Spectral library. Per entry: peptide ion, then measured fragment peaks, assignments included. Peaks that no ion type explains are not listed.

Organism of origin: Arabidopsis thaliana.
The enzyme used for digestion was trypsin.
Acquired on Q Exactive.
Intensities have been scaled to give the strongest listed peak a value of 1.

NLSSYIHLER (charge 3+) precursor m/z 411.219
830.450[0.103] <y6>
667.388[0.366] <y5>
554.304[0.894] <y4>
537.280[0.050] <y4-NH3>
502.762[0.038] <y8²⁺>
459.242[0.080] <y7²⁺>
417.245[0.587] <y3>
415.728[0.062] <y6²⁺>
338.134[0.015] <int SSY>
334.198[0.131] <y5²⁺>
320.124[0.163] <int SSY-H2O>
304.161[0.172] <y2>
298.141[0.028] <b3-NH3>
277.656[0.579] <y4²⁺>
251.150[0.184] <int IH>
251.104[0.032] <int SY>
228.133[0.029] <b2>
223.154[0.056] <int IH-CO>
223.107[0.159] <int SY-CO>
200.139[0.631] <a2>
175.119[0.394] <y1>
175.071[0.032] <int SS>
147.076[0.080] <int SS-CO>
136.076[1.000] <imm Y>
110.072[0.671] <imm H>
102.055[0.057] <imm E>
87.056[0.130] <a1>
86.097[0.942] <imm L/I>
Match confidence: 0.99

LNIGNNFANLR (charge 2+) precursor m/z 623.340
1018.540[0.154] <y9>
905.459[0.511] <y8>
888.427[0.047] <y8-NH3>
848.438[0.088] <y7>
734.392[0.103] <y6>
620.354[0.097] <y5>
473.283[0.144] <y4>
402.247[0.055] <y3>
385.220[0.011] <y3-NH3>
288.203[0.027] <y2>
228.134[0.519] <b2>
211.108[0.163] <b2-NH3>
200.139[0.235] <a2>
175.119[0.227] <y1>
171.113[0.028] <int IG>
158.092[0.011] <y1-NH3>
143.118[0.068] <int IG-CO>
120.081[0.253] <imm F>
87.056[0.063] <imm N>
86.097[1.000] <imm L/I>
Match confidence: 0.99

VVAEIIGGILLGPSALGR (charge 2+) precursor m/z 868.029
1336.827[0.210] <y14>
1223.748[0.673] <y13>
1110.665[1.000] <y12>
1053.639[0.268] <y11>
996.617[0.097] <y10>
883.540[0.409] <y9>
770.457[0.233] <y8>
657.367[0.579] <y7>
600.350[0.242] <y6>
512.308[0.069] <b5>
413.239[0.283] <int VAEI>
399.222[0.463] <b4>
371.229[0.118] <a4>
341.220[0.039] <int IIGG>
314.172[0.233] <int AEI>
300.154[0.218] <int VAE>
270.182[0.197] <b3>
243.135[0.018] <int EI>
215.140[0.042] <int EI-CO>
201.087[0.169] <int AE>
199.144[0.402] <b2>
175.119[0.301] <y1>
171.149[0.179] <a2>
171.113[0.040] <int VA>
Match confidence: 0.99